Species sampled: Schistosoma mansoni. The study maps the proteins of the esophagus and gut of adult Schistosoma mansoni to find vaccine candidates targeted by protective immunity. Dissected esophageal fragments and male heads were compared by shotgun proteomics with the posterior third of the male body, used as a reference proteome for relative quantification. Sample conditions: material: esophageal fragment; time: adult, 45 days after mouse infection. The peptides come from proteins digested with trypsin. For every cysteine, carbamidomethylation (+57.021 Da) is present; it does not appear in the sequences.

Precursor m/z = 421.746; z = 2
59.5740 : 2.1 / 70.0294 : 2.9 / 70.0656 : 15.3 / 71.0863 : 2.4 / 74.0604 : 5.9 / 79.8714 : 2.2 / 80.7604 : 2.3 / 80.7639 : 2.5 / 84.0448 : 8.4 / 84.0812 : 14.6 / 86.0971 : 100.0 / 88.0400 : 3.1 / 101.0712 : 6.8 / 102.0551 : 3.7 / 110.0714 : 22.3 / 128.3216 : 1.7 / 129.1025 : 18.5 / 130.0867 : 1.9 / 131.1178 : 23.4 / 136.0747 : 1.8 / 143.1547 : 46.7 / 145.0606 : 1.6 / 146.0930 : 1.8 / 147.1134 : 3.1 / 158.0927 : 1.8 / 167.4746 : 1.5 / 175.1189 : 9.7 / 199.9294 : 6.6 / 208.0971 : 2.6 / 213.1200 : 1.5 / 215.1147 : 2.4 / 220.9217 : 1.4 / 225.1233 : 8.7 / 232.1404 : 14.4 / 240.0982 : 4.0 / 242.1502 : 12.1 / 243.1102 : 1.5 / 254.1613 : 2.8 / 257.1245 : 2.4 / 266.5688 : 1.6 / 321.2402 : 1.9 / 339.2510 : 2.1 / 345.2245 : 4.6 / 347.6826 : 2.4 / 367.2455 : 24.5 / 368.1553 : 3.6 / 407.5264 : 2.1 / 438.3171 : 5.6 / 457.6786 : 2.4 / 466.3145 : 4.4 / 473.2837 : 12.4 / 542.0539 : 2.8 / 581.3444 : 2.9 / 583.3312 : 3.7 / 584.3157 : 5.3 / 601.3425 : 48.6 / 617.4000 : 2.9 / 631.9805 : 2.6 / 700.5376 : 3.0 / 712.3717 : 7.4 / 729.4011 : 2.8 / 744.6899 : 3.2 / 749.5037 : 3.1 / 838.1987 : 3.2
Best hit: LQQQIGR
Reliability: confident
Share of listed intensity explained: 47%; Bonds covered: 6 of 6; Measured neutral mass: 841.477 Da
Assignments:
ion	m/z
Q-NH3 immonium	84.0448
L/I immonium	86.0971
Q immonium	101.0712
y1-NH3	158.0927
y1	175.1189
y2-NH3	215.1147
b2-NH3	225.1233
y2	232.1404
b2	242.1502
QQ internal	257.1245
y3	345.2245
y4	473.2837
y5-NH3	584.3157
y5	601.3425
y6-NH3	712.3717
y6	729.4011